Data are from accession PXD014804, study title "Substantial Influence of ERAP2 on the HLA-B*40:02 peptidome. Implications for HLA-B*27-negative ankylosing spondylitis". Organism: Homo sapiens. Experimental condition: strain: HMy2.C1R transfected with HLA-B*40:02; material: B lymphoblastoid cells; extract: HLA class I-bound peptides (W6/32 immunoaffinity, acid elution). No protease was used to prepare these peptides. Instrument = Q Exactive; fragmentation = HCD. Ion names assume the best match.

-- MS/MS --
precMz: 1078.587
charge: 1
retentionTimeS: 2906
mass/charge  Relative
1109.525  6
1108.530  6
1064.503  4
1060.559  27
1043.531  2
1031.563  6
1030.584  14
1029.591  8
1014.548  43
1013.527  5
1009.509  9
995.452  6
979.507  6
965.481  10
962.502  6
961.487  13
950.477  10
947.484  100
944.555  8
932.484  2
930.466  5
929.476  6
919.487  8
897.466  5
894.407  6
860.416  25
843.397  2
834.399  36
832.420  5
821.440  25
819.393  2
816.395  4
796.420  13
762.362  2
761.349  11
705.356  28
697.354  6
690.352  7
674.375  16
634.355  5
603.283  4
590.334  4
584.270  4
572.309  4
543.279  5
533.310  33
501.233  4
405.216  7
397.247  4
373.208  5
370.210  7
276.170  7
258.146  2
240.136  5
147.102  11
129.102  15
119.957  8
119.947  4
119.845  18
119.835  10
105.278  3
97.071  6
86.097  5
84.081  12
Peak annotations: immonium K-NH3 84.081; immonium L/I 86.097; b2 258.146; internal-FK 276.170; b3 405.216; b4 533.310; b5 590.334; y6 674.375; b6 705.356; b7-H2O 816.395; y7 821.440; b7 834.399; a8 919.487; b8-H2O 929.476; b8-NH3 930.466; y8-H2O 932.484; b8 947.484; y8 950.477; precursor-H2O 1060.559
Ranked matches:
- KEFKGDEIL (confidence 90%)
Modifications: none
Calculated mass: 1077.5706 Da
Matched intensity: 49%
Backbone bonds with an ion: 8 of 8
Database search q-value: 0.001
Protein: RING-type E3 ubiquitin-protein ligase PPIL2 (PPIL2, Q13356)
Location: 213-221
Protein's organism: Homo sapiens
Precursor neutral mass: 1077.580 Da
Order taken from the database: none